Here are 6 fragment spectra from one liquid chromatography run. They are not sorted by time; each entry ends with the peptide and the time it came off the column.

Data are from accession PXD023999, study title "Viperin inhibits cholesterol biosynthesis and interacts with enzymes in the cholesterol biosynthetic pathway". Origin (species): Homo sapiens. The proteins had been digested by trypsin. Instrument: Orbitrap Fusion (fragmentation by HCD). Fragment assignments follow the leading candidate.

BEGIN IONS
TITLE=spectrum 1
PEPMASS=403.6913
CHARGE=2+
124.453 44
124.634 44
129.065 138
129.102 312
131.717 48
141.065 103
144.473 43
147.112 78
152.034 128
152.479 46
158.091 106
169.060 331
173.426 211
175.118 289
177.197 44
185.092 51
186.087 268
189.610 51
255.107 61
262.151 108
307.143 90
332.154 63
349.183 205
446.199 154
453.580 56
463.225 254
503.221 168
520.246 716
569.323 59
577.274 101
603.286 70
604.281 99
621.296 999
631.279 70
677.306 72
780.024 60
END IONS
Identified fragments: 175.118 [y1] | 262.151 [y2] | 349.183 [y3] | 463.225 [y4] | 520.246 [y5] | 621.296 [y6] | 186.087 [b2] | 332.154 [y3-NH3] | 446.199 [y4-NH3] | 503.221 [y5-NH3] | 603.286 [y6-H2O] | 169.060 [b2-NH3] | 158.091 [a2]
Candidates:
1. GQTGNSSR (firm, 99%)
RT (min): 22.1

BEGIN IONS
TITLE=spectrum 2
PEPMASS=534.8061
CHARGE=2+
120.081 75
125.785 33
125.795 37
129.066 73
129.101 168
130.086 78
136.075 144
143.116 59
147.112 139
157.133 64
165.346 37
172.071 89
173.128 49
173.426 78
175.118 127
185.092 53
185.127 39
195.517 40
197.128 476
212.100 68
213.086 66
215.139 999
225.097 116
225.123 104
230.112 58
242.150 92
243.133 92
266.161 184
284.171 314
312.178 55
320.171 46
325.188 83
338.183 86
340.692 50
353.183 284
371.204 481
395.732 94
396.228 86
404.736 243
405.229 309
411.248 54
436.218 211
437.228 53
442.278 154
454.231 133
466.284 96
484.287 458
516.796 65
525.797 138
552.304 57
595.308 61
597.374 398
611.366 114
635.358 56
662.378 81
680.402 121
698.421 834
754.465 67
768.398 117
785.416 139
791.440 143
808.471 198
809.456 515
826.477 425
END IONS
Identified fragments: 147.112 [y1] | 284.171 [y2] | 371.204 [y3] | 484.287 [y4] | 597.374 [y5] | 826.477 [y7] | 243.133 [b2] | 129.101 [y1-H2O] | 130.086 [y1-NH3] | 266.161 [y2-H2O] | 808.471 [y7-H2O] | 809.456 [y7-NH3] | 404.736 [y7-H2O²⁺] | 405.229 [y7-NH3²⁺] | 225.123 [b2-H2O] | 353.183 [b3-H2O] | 454.231 [b4-H2O] | 680.402 [b6-H2O] | 215.139 [a2] | 525.797 [prec-H2O²⁺] | 225.097 [int. SH] | 230.112 [int. QT] | 242.150 [int. IQ] | 320.171 [int. LSH-H2O] | 338.183 [int. LSH]
Candidates:
1. EIQTLLSHK (firm, 99%)
RT (min): 56.7

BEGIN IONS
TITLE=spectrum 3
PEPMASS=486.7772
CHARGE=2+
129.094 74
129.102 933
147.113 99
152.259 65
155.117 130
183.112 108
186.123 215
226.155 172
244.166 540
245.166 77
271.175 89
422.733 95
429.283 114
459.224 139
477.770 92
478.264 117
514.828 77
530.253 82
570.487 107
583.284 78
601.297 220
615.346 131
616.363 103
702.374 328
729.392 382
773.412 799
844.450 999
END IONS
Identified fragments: 147.113 [y1] | 244.166 [y2] | 429.283 [y4] | 615.346 [y6] | 702.374 [y7] | 773.412 [y8] | 844.450 [y9] | 422.733 [y9²⁺] | 271.175 [b3] | 601.297 [b7] | 729.392 [b8] | 129.102 [y1-H2O] | 226.155 [y2-H2O] | 183.112 [b2-NH3] | 583.284 [b7-H2O] | 477.770 [prec-H2O²⁺] | 478.264 [prec-NH3²⁺] | 186.123 [int. GK]
Candidates:
1. KAASGEGKPK (firm, 99%)
RT (min): 22.3

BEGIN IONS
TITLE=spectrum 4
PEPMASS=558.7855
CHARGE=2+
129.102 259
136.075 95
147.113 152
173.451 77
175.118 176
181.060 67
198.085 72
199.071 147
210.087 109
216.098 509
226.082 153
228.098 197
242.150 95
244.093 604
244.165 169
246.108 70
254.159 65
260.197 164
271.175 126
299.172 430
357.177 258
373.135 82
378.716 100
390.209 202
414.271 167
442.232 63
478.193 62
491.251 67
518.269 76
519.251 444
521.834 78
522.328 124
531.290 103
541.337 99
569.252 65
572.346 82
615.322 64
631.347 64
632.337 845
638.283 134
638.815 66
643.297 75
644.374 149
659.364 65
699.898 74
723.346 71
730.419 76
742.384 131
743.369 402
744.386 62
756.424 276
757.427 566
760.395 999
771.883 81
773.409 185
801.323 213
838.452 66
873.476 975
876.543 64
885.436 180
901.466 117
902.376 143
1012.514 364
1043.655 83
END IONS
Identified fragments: 175.118 [y1] | 390.209 [y3] | 519.251 [y4] | 632.337 [y5] | 760.395 [y6] | 873.476 [y7] | 244.093 [b2] | 357.177 [b3] | 742.384 [y6-H2O] | 743.369 [y6-NH3] | 226.082 [b2-H2O] | 216.098 [a2] | 242.150 [int. LQ]
Candidates:
1. NELQLEQSR (firm, 99%)
RT (min): 53.5

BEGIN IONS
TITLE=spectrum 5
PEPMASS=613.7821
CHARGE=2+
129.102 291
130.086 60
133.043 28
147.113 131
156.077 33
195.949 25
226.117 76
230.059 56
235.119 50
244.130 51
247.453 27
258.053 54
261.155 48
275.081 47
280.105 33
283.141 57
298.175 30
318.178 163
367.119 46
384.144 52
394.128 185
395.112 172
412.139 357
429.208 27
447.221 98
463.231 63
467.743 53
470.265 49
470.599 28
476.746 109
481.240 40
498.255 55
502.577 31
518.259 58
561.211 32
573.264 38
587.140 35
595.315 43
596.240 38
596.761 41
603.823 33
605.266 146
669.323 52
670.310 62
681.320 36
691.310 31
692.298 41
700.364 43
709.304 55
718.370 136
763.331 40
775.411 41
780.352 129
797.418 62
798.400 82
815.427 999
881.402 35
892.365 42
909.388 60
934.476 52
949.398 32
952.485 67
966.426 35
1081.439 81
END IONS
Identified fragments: 147.113 [y1] | 261.155 [y2] | 318.178 [y3] | 447.221 [y4] | 518.259 [y5] | 718.370 [y7] | 815.427 [y8] | 952.485 [y9] | 476.746 [y9²⁺] | 275.081 [b2] | 412.139 [b3] | 709.304 [b6] | 780.352 [b7] | 909.388 [b8] | 129.102 [y1-H2O] | 130.086 [y1-NH3] | 244.130 [y2-NH3] | 429.208 [y4-H2O] | 700.364 [y7-H2O] | 797.418 [y8-H2O] | 798.400 [y8-NH3] | 934.476 [y9-H2O] | 467.743 [y9-H2O²⁺] | 258.053 [b2-NH3] | 394.128 [b3-H2O] | 395.112 [b3-NH3] | 892.365 [b8-NH3] | 133.043 [a1] | 384.144 [a3] | 605.266 [prec-NH3²⁺] | 235.119 [int. HP] | 298.175 [int. PSL] | 498.255 [int. PSLAE]
Candidates:
1. C[+57.0215]NHPSLAEGNK (firm, 99%)
RT (min): 32.3

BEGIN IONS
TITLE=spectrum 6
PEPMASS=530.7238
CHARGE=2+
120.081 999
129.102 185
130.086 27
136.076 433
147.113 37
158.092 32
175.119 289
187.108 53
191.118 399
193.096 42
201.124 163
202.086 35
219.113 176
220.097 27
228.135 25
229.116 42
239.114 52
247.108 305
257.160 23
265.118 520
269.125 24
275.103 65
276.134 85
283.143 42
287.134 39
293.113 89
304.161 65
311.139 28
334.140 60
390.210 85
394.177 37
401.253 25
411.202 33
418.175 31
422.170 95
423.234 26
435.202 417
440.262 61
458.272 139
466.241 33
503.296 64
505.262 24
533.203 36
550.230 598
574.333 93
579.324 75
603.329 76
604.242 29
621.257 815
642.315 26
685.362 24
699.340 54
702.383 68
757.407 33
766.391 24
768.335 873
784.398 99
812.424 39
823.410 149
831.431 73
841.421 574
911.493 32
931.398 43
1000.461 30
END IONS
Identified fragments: 175.119 [y1] | 304.161 [y2] | 435.202 [y3] | 550.230 [y4] | 311.139 [y5²⁺] | 768.335 [y6] | 931.398 [y7] | 293.113 [b2] | 158.092 [y1-NH3] | 287.134 [y2-NH3] | 418.175 [y3-NH3] | 533.203 [y4-NH3] | 604.242 [y5-NH3] | 275.103 [b2-H2O] | 422.170 [b3-H2O] | 265.118 [a2] | 191.118 [int. FA-CO] | 219.113 [int. FA] | 334.140 [int. FAD] | 120.081 [imm(F)] | 136.076 [imm(Y)]
Candidates:
1. EYFADMER (firm, 99%)
RT (min): 74.4